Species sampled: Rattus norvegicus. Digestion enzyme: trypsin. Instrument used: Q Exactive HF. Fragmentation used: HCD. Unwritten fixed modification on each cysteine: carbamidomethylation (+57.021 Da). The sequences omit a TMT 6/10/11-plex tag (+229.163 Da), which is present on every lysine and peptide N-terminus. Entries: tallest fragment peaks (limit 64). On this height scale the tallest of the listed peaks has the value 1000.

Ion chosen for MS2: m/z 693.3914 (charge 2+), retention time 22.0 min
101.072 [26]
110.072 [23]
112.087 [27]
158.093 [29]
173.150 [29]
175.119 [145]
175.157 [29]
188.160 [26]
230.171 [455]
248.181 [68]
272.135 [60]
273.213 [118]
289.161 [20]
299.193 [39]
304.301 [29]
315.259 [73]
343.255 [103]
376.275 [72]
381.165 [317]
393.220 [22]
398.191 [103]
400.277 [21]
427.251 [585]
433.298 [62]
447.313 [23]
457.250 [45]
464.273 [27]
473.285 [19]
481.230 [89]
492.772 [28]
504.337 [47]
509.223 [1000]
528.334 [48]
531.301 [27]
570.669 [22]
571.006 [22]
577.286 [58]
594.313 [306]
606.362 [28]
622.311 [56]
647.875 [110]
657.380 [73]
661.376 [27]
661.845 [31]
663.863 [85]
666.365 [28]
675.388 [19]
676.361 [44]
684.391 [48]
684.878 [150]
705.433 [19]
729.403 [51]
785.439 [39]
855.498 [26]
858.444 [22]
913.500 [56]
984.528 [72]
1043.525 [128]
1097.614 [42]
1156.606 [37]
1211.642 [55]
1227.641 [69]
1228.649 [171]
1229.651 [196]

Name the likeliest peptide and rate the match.
LGQEQQALNR - 99%

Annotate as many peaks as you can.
[(101.072, "immonium Q"), (112.087, "immonium R-NH3"), (158.093, "y1-NH3"), (175.119, "y1"), (230.171, "tag ion"), (272.135, "y2-NH3"), (289.161, "y2"), (315.259, "a1"), (343.255, "b1"), (400.277, "b2"), (473.285, "y4"), (528.334, "b3"), (657.380, "b4"), (684.391, "parent-H2O 2+"), (684.878, "parent-NH3 2+"), (729.403, "y6"), (785.439, "b5"), (858.444, "y7"), (913.500, "b6"), (984.528, "b7"), (1043.525, "y9"), (1097.614, "b8")]

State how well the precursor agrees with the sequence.
Calculated m/z: 693.3886; error: +4.1 ppm.

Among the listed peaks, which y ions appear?
y1, y2, y4, y6, y7 and y9.

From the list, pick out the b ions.
b1, b2, b3, b4, b5, b6, b7 and b8.